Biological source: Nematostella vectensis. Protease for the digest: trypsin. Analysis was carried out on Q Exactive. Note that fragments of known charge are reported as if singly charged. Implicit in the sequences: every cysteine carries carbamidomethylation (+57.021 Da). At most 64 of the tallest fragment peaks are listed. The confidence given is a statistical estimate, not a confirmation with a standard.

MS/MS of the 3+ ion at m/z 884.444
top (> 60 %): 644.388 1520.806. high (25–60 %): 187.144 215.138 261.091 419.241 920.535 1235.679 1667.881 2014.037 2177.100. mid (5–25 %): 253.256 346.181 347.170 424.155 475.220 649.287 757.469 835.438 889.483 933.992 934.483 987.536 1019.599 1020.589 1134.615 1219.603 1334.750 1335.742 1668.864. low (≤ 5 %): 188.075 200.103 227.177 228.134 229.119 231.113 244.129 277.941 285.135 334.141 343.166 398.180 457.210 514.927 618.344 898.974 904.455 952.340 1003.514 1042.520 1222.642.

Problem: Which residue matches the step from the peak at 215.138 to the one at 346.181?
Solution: gap=131.043; residue=methionine (M); residue mass=131.040

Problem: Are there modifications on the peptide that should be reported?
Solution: No modifications to list.

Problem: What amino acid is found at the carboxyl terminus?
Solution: Arginine, written R.

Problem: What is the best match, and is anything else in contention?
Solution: TLMEYFAQFGEVTDVYIPKPFR, probability 99%

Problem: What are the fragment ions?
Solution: a2 (187.144) | int AQ (200.103) | b2 (215.138) | int EV (229.119) | int ME (261.091) | int FGE (334.141) | b3 (346.181) | int FAQ (347.170) | y3 (419.241) | int MEY (424.155) | b4-H2O (457.210) | b4 (475.220) | y10 2+ (618.344) | y5 (644.388) | y6 (757.469) | y7 (920.535) | y16 2+ (933.992) | y8 (1019.599) | y9 (1134.615) | y10 (1235.679) | y11 (1334.750) | y11 iso1 (1335.742) | y13 (1520.806) | y14 (1667.881) | y17 (2014.037) | y18 (2177.100)

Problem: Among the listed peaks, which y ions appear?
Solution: y3, y5, y6, y7, y8, y9, y10, y11, y13, y14, y16, y17 and y18.

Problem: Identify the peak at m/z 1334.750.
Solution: m/z 1334.750 is labelled y11, which refers to the last 11 residues (VTDVYIPKPFR), charge 1+.

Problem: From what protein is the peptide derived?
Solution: RRM domain-containing protein (NEMVEDRAFT_v1g240700, A7RU25), residues 214 to 235.

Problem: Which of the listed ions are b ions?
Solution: b2, b3 and b4.